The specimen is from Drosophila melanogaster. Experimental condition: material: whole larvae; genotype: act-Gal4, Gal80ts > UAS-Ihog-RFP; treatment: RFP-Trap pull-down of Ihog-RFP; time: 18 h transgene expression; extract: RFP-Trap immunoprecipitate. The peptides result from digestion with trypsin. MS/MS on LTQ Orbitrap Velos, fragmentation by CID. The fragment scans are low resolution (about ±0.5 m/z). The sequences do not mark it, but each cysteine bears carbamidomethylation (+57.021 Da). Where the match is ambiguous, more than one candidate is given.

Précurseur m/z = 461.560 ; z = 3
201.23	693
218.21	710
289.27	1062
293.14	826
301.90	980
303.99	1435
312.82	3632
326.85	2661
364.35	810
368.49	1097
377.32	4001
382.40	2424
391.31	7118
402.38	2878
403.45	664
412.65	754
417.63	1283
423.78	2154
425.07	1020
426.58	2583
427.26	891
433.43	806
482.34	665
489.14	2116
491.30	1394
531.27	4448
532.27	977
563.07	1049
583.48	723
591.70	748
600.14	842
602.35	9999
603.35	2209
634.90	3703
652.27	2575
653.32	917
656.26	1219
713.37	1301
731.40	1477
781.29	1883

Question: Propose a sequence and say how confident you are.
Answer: CKAEYEAELAAK
Assignment confidence: near certain

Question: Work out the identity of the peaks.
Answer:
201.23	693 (y2-NH3)
218.21	710 (y2)
289.27	1062 (y3)
293.14	826 (none)
301.90	980 (y6^2)
303.99	1435 (none)
312.82	3632 (none)
326.85	2661 (b5^2)
364.35	810 (none)
368.49	1097 (none)
377.32	4001 (none)
382.40	2424 (none)
391.31	7118 (b6^2)
402.38	2878 (none)
403.45	664 (none)
412.65	754 (none)
417.63	1283 (b7-H2O^2)
423.78	2154 (none)
425.07	1020 (none)
426.58	2583 (b7^2)
427.26	891 (none)
433.43	806 (none)
482.34	665 (b8-H2O^2)
489.14	2116 (b4)
491.30	1394 (b8^2)
531.27	4448 (y5)
532.27	977 (y5 iso1)
563.07	1049 (none)
583.48	723 (b10^2)
591.70	748 (none)
600.14	842 (none)
602.35	9999 (y6)
603.35	2209 (y6 iso1)
634.90	3703 (none)
652.27	2575 (b5)
653.32	917 (b5 iso1)
656.26	1219 (none)
713.37	1301 (y7-H2O)
731.40	1477 (y7)
781.29	1883 (b6)

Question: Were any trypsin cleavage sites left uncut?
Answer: It contains 1, located after K2.

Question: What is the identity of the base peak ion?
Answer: The peak at m/z 602.35 is assigned to y6, which represents the last 6 residues (AELAAK), charge 1+.

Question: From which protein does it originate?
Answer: threonine--tRNA ligase (ThrRS, Q8MRL7), residues 93 to 104.

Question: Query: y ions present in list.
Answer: y2, y3, y5, y6 and y7.